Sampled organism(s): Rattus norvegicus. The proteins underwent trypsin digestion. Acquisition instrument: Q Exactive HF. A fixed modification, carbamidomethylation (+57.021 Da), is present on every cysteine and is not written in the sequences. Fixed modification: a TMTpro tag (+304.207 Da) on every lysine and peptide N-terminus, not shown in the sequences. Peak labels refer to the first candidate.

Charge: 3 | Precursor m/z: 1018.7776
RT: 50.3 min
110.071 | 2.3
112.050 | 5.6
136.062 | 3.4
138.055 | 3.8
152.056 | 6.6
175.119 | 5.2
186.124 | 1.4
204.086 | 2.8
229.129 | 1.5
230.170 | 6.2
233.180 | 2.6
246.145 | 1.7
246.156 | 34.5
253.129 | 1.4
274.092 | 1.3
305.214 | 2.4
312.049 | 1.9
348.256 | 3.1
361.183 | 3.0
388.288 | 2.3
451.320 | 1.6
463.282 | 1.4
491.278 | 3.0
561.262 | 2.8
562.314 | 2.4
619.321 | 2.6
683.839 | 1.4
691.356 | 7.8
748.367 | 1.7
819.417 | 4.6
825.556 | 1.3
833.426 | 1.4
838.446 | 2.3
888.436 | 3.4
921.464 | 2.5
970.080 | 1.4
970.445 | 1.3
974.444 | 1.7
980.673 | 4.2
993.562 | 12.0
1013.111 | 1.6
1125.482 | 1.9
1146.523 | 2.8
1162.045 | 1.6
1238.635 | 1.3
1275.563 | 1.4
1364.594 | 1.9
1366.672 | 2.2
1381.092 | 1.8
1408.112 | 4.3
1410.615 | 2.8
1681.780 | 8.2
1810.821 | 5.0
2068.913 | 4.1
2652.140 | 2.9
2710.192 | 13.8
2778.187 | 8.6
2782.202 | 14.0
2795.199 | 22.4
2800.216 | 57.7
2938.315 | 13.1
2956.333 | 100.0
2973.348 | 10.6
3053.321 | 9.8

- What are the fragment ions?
  * 175.119 = y1
* 229.129 = y2-NH3
* 246.156 = y2
* 305.214 = tag ion
* 361.183 = y3
* 463.282 = a2
* 491.278 = b2
* 561.262 = y5
* 562.314 = b3
* 619.321 = y8 2+
* 683.839 = y9 2+
* 691.356 = b4
* 748.367 = y10 2+
* 819.417 = b5
* 888.436 = b6-H3PO4
* 970.445 = y14 2+
* 993.562 = y6
* 1013.111 = precursor-NH3 3+
* 1146.523 = b8-H3PO4
* 1275.563 = b9-H3PO4
* 1366.672 = y9
* 1681.780 = y12
* 1810.821 = y13
* 2068.913 = y15

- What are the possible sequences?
  GEAEQS[Phospho]EEEGEEEEDKAEDAR
Confidence: high, 99%